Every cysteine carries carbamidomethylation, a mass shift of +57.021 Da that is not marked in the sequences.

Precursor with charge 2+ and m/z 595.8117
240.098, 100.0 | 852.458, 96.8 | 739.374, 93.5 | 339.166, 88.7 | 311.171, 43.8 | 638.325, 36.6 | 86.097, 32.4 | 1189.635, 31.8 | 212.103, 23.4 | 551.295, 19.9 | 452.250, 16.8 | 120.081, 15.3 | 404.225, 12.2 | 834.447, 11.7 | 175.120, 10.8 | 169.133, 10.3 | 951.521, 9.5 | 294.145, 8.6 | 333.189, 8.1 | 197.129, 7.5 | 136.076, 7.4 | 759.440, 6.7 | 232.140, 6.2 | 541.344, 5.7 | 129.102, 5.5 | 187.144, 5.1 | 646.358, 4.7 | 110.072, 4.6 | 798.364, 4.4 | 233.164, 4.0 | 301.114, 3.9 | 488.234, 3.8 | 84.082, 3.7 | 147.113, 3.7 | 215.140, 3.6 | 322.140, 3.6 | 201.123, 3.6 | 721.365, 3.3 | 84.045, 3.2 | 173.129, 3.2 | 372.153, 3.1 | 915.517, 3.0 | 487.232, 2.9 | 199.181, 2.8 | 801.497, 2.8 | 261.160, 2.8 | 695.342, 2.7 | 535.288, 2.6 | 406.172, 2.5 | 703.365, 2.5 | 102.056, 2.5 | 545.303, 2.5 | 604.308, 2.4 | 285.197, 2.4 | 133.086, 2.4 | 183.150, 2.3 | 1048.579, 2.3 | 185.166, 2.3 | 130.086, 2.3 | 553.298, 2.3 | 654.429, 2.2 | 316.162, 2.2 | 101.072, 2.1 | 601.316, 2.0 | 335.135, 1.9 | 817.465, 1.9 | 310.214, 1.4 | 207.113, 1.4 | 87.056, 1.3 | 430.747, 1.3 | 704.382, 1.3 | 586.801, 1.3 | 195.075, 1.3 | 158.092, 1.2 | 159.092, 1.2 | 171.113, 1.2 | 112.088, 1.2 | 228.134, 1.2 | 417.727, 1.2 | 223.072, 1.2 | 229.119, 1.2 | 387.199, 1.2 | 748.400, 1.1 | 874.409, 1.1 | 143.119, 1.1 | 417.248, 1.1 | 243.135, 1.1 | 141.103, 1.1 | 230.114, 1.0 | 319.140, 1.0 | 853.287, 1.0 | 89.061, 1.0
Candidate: [Formyl]-NPVLTSFATGR
How sure: 90%
Lower-ranked matches: none in contention
Monoisotopic mass: 1189.6091 Da
Precursor error: -0.2 ppm
Explained intensity: 79%
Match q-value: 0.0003
Stretches of unproven order: none
Peaks accounted for:
175.120 → y(1)
232.140 → y(2)
333.189 → y(3)
404.225 → y(4)
551.295 → y(5)
638.325 → y(6)
739.374 → y(7)
852.458 → y(8)
951.521 → y(9)
1048.579 → y(10)
240.098 → b(2)
339.166 → b(3)
452.250 → b(4)
553.298 → b(5)
158.092 → y(1)-NH3
316.162 → y(3)-NH3
387.199 → y(4)-NH3
721.365 → y(7)-H2O
834.447 → y(8)-H2O
417.727 → y(8)-H2O^2
223.072 → b(2)-NH3
322.140 → b(3)-NH3
535.288 → b(5)-H2O
212.103 → a(2)
311.171 → a(3)
586.801 → parent-H2O^2
169.133 → internal-PV-CO
187.144 → internal-LT-CO
197.129 → internal-PV
215.140 → internal-LT
230.114 → internal-ATG
310.214 → internal-PVL
86.097 → Imm-L/I
87.056 → Imm-N
112.088 → Imm-R-NH3
120.081 → Imm-F

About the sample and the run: The sample was taken from Arabidopsis thaliana. Peptides were generated by digestion with trypsin. MS/MS acquired on Q Exactive HF. Processing: isotope clusters collapsed and converted to charge 1; other peaks left as measured.